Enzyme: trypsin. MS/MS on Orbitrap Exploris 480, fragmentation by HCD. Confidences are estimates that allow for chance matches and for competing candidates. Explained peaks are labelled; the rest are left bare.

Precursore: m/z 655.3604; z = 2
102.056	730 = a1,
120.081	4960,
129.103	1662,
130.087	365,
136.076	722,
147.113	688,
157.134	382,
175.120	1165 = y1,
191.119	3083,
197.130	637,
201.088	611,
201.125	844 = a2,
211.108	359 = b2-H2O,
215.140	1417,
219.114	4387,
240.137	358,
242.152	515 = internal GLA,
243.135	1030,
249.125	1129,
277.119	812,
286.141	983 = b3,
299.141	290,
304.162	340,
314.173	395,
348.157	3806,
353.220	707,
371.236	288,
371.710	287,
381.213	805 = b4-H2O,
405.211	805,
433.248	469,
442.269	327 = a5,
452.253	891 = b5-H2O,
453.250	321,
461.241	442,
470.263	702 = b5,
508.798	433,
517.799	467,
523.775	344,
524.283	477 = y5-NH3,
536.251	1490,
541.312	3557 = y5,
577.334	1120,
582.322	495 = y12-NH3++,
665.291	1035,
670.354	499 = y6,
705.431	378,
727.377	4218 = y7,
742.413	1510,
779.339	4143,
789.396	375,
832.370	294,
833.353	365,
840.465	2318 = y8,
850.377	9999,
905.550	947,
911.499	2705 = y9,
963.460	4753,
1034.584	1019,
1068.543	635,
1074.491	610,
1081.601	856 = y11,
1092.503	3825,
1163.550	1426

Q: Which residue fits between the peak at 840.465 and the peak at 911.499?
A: Gap: 71.034 | Match: alanine (A) | Residue mass: 71.037

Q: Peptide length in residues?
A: Peptide length = 13 residues.

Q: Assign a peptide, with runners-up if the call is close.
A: EVGLAIGEPPATR
Estimated confidence: 99%
Lower-ranked matches: none
Probable second peptide in the scan: FAEIANEMTER (2+, m/z 655.81): b2 219.11, y2 304.16, b3 348.16, y3 405.21, b4 461.24, y4 536.25, y5 665.29, y6 779.34, y7 850.38, y8 963.46, y9 1092.50, y10 1163.55